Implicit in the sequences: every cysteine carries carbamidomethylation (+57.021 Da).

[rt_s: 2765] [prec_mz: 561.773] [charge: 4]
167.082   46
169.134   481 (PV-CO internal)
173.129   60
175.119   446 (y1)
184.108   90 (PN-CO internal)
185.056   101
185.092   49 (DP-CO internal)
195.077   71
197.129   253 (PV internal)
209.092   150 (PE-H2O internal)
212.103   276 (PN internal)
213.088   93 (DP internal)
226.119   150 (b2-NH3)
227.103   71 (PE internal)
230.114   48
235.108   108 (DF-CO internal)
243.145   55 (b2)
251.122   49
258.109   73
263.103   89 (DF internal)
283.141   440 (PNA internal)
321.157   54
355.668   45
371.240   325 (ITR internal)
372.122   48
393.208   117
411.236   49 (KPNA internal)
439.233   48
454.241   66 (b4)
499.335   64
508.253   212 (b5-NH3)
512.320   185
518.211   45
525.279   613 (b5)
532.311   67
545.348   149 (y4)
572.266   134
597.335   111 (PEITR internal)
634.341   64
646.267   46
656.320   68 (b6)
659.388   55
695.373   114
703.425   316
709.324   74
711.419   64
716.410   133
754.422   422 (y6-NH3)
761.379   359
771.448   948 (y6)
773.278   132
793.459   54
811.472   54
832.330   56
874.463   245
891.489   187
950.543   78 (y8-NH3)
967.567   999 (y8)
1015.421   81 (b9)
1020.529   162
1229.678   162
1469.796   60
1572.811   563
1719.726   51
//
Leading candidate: NKPNAMEDDFDPVPEITRR
Confidence in the match: very high
Mods: none
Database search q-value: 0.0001
Organism: Schistosoma mansoni

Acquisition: The origin of the sample is Schistosoma mansoni. Conditions of this sample: material: esophageal fragment; time: adult, 45 days after mouse infection. Protease: trypsin.